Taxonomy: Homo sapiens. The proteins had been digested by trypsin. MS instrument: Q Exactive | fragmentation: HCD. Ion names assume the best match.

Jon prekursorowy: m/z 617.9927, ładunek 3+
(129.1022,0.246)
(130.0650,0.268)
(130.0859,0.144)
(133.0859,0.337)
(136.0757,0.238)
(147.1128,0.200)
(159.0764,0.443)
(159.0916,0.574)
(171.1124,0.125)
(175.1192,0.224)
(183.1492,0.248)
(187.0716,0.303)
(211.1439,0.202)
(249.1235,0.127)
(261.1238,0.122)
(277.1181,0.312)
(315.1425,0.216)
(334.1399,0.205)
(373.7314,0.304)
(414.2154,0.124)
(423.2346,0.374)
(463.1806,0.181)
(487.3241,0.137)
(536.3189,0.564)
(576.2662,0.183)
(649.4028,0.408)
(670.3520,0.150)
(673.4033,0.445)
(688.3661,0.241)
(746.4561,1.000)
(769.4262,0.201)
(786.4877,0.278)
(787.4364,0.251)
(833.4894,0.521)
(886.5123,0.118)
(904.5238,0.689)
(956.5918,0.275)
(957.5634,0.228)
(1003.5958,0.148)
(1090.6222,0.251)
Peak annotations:
159.0764,a2
159.0916,immonium W
171.1124,internal-VA
175.1192,y1
183.1492,internal-PL-CO
187.0716,b2
211.1439,internal-PL
249.1235,internal-FT
277.1181,internal-FE
334.1399,b3
373.7314,y6^2
423.2346,y3
463.1806,b4
536.3189,y4
576.2662,b5
649.4028,y5
746.4561,y6
833.4894,y7
886.5123,y8-H2O
904.5238,y8
1003.5958,y9
1090.6222,y10
Likeliest peptide: DAFELWSVASPLIFTR [99%]
Modified residues: none | Formula: C88H130N20O24 | Precursor mass error: -0.2 ppm | Share of listed intensity explained: 65% | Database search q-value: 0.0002 | Species: Homo sapiens | Precursor neutral mass: 1850.956 Da | Stretches of unproven order: D1-A2, F14-T15